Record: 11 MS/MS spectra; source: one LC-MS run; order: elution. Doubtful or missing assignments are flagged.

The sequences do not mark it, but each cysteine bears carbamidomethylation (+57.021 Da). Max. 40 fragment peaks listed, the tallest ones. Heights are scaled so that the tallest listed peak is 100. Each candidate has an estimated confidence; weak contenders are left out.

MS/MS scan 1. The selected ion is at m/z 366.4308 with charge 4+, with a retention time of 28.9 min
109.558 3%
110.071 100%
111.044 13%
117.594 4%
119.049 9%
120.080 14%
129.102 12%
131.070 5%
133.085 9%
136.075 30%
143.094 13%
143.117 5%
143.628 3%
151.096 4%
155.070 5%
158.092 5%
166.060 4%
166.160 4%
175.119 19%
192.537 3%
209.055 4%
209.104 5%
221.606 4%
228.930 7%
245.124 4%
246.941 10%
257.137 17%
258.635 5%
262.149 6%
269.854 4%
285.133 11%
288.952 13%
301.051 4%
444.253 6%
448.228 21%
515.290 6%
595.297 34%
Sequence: unassigned

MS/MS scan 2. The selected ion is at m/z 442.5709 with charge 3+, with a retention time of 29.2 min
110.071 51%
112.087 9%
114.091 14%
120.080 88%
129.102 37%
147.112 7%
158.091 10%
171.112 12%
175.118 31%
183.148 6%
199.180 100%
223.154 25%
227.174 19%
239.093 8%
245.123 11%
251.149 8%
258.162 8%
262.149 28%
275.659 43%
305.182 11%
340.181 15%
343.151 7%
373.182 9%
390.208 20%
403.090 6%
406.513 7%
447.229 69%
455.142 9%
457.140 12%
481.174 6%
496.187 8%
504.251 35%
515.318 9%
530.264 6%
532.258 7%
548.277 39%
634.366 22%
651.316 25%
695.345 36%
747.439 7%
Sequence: not identified

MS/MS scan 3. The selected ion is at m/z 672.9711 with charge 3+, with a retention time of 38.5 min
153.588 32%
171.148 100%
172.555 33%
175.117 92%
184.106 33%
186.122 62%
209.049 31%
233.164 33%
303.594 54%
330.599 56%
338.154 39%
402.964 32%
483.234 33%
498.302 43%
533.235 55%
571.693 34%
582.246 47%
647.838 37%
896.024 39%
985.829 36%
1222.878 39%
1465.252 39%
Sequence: no reliable match

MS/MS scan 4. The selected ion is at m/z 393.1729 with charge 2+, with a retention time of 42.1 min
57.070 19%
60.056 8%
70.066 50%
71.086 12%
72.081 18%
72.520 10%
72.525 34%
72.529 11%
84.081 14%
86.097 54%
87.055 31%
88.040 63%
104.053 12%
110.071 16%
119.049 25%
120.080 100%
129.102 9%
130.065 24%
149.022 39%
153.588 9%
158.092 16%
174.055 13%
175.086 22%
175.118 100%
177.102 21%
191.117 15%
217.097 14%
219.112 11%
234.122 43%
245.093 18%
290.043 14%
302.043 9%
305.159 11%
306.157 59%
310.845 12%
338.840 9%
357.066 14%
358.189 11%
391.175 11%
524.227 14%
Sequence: no reliable match

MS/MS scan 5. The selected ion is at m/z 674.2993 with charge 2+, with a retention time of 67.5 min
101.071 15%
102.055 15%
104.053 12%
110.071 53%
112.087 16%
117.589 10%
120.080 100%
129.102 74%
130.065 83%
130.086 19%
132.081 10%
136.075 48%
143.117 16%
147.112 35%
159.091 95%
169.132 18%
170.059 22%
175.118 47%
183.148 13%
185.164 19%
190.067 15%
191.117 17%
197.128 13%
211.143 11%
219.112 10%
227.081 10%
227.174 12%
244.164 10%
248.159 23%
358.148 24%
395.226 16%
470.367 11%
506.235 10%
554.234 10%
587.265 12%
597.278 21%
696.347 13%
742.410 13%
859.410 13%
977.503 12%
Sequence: WGNMYVSDFTK
Assignment confidence: 0.90
Molecular formula: C62H86N14O18S; Monoisotopic mass: 1346.5965 Da; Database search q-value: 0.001
Peak labels:
| m/z | ion |
|---|---|
| 104.05 | imm(M) |
| 120.08 | imm(F) |
| 129.10 | y1-18 |
| 130.09 | y1-17 |
| 136.08 | imm(Y) |
| 147.11 | y1 |
| 159.09 | imm(W) |
| 248.16 | y2 |
| 358.15 | b3 |
| 395.23 | y3 |
| 597.28 | y5 |
| 696.35 | y6 |
| 859.41 | y7 |

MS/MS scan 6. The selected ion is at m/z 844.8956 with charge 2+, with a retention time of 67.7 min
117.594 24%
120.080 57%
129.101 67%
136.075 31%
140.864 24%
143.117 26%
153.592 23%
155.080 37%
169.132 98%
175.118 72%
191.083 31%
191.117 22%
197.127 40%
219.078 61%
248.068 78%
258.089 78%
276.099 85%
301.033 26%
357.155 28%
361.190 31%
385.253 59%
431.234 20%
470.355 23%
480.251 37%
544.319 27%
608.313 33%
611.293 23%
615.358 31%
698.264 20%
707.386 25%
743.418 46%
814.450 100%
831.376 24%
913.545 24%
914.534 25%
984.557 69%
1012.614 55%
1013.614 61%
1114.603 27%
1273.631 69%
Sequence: unknown

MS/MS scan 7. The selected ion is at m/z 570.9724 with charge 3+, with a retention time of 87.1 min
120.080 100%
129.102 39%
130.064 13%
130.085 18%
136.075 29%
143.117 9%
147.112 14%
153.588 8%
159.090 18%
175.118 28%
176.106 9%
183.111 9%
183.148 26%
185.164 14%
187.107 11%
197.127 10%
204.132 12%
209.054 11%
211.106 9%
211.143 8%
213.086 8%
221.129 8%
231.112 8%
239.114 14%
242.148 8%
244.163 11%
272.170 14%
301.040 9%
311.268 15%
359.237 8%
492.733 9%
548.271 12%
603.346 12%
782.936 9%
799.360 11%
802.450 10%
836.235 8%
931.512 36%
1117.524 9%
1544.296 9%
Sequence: unknown

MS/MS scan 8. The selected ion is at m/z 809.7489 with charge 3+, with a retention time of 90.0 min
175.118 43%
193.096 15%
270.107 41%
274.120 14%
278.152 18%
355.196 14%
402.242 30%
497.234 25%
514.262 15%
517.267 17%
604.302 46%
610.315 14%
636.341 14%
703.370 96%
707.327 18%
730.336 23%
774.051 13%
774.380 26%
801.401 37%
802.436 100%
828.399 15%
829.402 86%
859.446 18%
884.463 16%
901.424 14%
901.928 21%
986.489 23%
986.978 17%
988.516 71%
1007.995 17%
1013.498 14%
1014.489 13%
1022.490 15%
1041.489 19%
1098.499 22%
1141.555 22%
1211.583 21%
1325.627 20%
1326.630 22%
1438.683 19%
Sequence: unidentified

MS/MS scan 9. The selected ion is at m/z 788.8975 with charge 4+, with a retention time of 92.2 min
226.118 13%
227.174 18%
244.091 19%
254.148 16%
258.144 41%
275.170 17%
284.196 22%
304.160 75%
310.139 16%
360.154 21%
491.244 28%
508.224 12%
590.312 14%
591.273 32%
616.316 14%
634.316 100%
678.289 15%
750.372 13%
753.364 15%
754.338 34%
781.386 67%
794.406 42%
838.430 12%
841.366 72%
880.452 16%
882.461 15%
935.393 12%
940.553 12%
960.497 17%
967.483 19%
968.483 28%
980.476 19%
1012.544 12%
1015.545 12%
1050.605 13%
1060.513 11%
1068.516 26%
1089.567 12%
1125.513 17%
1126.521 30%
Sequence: no peptide assigned

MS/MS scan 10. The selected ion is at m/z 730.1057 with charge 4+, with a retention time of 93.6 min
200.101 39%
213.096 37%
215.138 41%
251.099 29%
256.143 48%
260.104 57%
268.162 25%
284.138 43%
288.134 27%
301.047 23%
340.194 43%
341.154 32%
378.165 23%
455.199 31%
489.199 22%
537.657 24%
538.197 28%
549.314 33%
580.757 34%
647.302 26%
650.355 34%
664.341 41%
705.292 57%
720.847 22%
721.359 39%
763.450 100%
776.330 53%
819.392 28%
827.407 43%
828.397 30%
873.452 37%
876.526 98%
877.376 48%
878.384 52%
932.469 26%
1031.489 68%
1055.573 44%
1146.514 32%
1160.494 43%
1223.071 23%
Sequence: no peptide assigned
Part of the spectrum fits: MQYDVMIPGGKPVGGLIPWTASYNQGH (4+), giving y2 213.10, b2 260.10, y3 341.15, y4 455.20, b4 538.20, y6 705.29, y7 776.33, y8 877.38

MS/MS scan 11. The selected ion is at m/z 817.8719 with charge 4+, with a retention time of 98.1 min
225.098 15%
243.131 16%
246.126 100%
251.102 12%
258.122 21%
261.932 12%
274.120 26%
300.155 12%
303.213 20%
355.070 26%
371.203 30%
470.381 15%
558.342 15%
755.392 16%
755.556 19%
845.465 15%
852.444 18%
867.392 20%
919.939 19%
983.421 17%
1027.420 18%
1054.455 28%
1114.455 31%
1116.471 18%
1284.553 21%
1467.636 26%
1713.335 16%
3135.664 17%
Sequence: not identified

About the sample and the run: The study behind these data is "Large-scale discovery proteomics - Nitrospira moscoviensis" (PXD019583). The sample comes from Nitrospira moscoviensis. Recorded for this sample: run type: fraction series; strain: M-1; genome: NZ_CP011801.1; material: cells; medium: NOB mineral salts medium with nitrite; setting: membrane bioreactor, steady state; extract: soluble protein fraction, high pH reversed-phase fractionated; fraction: high pH fraction 6. The enzyme used for digestion was trypsin. MS used: Q Exactive.